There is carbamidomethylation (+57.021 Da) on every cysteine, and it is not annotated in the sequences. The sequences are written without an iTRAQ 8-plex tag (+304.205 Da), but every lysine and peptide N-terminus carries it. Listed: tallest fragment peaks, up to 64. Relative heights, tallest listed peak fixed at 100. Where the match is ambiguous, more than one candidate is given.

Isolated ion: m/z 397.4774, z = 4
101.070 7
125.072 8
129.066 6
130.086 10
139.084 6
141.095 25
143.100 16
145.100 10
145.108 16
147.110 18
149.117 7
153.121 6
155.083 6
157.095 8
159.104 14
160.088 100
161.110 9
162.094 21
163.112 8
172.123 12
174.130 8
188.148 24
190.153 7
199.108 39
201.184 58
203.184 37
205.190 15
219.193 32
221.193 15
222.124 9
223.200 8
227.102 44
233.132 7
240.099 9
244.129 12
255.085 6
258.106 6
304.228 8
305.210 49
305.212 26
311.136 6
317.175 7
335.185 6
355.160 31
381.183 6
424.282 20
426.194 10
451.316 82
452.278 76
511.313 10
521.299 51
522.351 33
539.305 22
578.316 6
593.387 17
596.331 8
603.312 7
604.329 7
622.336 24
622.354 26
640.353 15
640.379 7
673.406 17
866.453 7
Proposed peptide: FSTPEQAAK
Match confidence: 0.99
Alternative assignments: -
From protein: Heterogeneous nuclear ribonucleoprotein L (Hnrnpl, Q8R081); Precursor neutral mass: 1585.880 Da; Residues whose order the peaks leave open: P4-E5
Peak annotations:
| m/z | ion |
|---|---|
| 451.316 | y1 |
| 452.278 | b1 |
| 521.299 | b2-H2O |
| 305.210 | intact tag |
| 522.351 | y2 |
| 355.160 | PEQ internal |
| 622.354 | b3-H2O |
| 539.305 | b2 |
| 424.282 | a1 |
| 593.387 | y3 |
| 640.353 | b3 |
| 426.194 | PEQA internal |
| 511.313 | a2 |
| 866.453 | b5 |
| 101.070 | immonium Q |

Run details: Sample: Mus musculus. Sample details: material: cultured fibroblast cells; time: 24 h treatment; medium: DMEM with 10% fetal bovine serum; mixed in run: normal NIH-3T3 and Ras-transformed NIH-3T3 cells treated with vehicle (DMSO), geldanamycin, PU-H71 or pochoxime A. Proteolysis was carried out with trypsin. MS/MS acquired on TripleTOF 5600.